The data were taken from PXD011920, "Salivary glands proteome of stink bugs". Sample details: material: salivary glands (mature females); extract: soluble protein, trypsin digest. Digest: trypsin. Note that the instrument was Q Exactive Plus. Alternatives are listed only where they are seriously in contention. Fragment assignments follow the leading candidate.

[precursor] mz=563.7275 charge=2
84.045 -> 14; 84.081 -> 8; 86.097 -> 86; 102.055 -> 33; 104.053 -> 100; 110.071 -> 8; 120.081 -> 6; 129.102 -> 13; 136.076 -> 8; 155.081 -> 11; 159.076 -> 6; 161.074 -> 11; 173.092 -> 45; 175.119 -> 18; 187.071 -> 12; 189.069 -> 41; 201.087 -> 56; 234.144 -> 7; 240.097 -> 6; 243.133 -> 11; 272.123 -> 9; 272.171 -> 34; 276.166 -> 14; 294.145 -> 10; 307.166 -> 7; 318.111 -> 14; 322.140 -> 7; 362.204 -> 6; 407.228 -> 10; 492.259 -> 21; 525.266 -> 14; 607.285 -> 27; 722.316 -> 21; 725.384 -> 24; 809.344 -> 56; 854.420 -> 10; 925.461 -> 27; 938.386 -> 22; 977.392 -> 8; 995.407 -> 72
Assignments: E-18 immonium 84.045, L/I immonium 86.097, E immonium 102.055, M immonium 104.053, int GE-28 159.076, a_2 161.074, y_1 175.119, int GE 187.071, b_2 189.069, y_2 276.166, b_3 318.111, y_4 492.259, y_5 607.285, y_6 722.316, y_7 809.344, y_8 938.386, y_9-18 977.392, y_9 995.407
What it could be: {"MGESDDCITR": 0.99}
Monoisotopic mass: 1125.4431 Da | Error: -2.3 ppm | Share of listed intensity explained: 63% | Bonds covered: 8 of 9 | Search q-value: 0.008 | Observed mass: 1125.440 Da | Order taken from the database: C7-I8